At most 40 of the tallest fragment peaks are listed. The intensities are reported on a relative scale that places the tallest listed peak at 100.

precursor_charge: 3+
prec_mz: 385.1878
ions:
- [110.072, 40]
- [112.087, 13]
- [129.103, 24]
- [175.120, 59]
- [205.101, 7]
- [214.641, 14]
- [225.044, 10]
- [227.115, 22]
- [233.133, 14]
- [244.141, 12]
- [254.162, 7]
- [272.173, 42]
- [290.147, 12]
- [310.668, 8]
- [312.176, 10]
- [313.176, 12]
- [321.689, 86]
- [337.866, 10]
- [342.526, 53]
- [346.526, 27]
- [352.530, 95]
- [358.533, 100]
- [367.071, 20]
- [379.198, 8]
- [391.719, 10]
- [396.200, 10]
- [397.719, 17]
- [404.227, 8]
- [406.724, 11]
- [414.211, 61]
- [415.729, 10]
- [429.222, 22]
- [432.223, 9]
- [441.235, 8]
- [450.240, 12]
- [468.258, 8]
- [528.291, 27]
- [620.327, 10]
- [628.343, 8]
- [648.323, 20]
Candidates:
1. RQEIRES(ph)R	99%
PTMs: phosphorylation on S7
Chemical formula: C42H77N18O18P
Bond coverage: 3 of 7
Precursor neutral mass: 1152.542 Da
Interpreted peaks: imm(R-17) (112.087); y1 (175.120); y2-98 (244.141); y5-98^2 (321.689); prec-98^3 (352.530); prec-18^3 (379.198); b3-18 (396.200); b6-18^2 (397.719); b6^2 (406.724); b3 (414.211); b7-98^2 (441.235); y7-98^2 (450.240)

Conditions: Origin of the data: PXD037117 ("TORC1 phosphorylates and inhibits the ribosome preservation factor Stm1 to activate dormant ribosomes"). The study's record names Saccharomyces cerevisiae and Homo sapiens. Spectrometer: Orbitrap Fusion Lumos.